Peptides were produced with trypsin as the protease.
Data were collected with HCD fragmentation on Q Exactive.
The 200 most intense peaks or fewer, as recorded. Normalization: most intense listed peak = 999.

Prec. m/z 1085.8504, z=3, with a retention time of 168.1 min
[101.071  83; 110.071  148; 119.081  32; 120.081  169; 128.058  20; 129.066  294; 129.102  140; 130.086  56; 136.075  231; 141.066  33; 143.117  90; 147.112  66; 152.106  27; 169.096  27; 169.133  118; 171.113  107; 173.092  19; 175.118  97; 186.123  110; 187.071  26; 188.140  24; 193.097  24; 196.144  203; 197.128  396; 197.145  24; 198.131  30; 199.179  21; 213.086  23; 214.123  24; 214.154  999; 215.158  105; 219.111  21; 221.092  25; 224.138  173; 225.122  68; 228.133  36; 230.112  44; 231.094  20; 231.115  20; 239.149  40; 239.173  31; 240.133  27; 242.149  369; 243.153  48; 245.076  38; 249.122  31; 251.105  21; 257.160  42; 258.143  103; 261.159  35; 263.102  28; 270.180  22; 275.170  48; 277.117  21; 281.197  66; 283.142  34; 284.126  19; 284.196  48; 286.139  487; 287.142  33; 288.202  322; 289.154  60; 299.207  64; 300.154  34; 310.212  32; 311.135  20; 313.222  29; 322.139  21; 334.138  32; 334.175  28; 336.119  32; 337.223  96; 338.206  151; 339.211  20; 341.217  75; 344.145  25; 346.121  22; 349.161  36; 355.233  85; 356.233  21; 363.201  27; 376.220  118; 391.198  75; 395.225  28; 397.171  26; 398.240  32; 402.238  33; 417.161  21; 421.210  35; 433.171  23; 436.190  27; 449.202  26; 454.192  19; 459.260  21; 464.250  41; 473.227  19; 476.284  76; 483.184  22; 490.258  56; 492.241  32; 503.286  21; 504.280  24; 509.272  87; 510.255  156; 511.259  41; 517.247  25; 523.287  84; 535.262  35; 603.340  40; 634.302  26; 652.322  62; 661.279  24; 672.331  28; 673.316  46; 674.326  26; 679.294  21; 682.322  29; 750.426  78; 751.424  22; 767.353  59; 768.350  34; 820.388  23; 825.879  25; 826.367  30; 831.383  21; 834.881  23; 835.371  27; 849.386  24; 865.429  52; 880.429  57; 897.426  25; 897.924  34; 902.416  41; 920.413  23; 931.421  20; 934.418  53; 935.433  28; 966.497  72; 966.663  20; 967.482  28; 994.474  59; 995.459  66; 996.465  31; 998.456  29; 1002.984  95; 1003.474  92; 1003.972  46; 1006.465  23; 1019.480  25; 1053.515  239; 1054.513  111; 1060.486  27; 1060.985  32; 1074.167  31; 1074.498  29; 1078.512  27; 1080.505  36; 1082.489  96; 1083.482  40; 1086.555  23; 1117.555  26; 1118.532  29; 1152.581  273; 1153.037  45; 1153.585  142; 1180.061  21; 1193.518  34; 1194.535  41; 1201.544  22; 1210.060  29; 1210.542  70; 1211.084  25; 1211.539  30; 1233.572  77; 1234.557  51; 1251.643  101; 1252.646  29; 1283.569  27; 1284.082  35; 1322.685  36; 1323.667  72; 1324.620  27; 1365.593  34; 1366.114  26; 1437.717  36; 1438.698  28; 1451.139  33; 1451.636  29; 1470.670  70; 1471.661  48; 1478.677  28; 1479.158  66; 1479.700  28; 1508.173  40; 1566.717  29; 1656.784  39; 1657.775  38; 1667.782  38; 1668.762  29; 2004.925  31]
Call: QILGDYFDALDPNHSVFLQSDIDEFTQK (0.99)
Mods: none | Calculated monoisotopic mass: 3254.5408 Da | Precursor mass error: -3.5 ppm | Explained intensity: 56% | Residues the ladder does not order: Q1-I2, G4-F7, A9-L10, P12-N13, S15-F17
Assigned peaks:
101.071  a1
110.071  H immonium
120.081  F immonium
129.102  y1-18
130.086  y1-17
136.075  Y immonium
143.117  internal LG-28
147.112  y1
171.113  internal LG
187.071  internal DA
213.086  internal DP
214.154  a2
215.158  a2 isotope
224.138  b2-18
225.122  b2-17
230.112  internal TQ
242.149  b2
243.153  b2 isotope
245.076  internal DE
249.122  internal FT
257.160  y2-18
258.143  y2-17
261.159  internal FL
263.102  internal FD
275.170  y2
277.117  internal EF
283.142  internal YF-28
284.196  internal ILG
286.139  internal LGD
287.142  internal LGD isotope
300.154  internal DAL
311.135  internal YF
334.138  internal FDA
334.175  internal SVF
336.119  internal GDY
337.223  b3-18
338.206  b3-17
339.211  b3-17 isotope
344.145  internal DID
349.161  internal PNH
355.233  b3
356.233  b3 isotope
376.220  y3
395.225  b4-17
436.190  internal PNHS
449.202  internal LGDY
483.184  internal GDYF
509.272  b5-18
510.255  b5-17
511.259  b5-17 isotope
523.287  y4
535.262  internal PNHSV
652.322  y5
672.331  b6-18
673.316  b6-17
767.353  y6
768.350  y6 isotope
820.388  b7-17
834.881  b15-18^2
835.371  b15-17^2
880.429  y7
897.426  y15^2
897.924  y15^2 isotope
934.418  b8-18
994.474  y17-17^2
995.459  y8
996.465  y8 isotope
1002.984  y17^2
1006.465  b9-17
1060.486  y18^2
1060.985  y18^2 isotope
1078.512  b19-18^2
1082.489  y9
1118.532  b10-18
1152.581  y20^2
1180.061  b21-17^2
1193.518  y10-17
1201.544  y21-17^2
1210.060  y21^2
1210.542  y10
1211.539  y10 isotope
1233.572  b11-18
1234.557  b11-17
1323.667  y11
1451.139  y25^2
1451.636  y25^2 isotope
1656.784  y14
1657.775  y14 isotope
1668.762  b15-18
2004.925  y17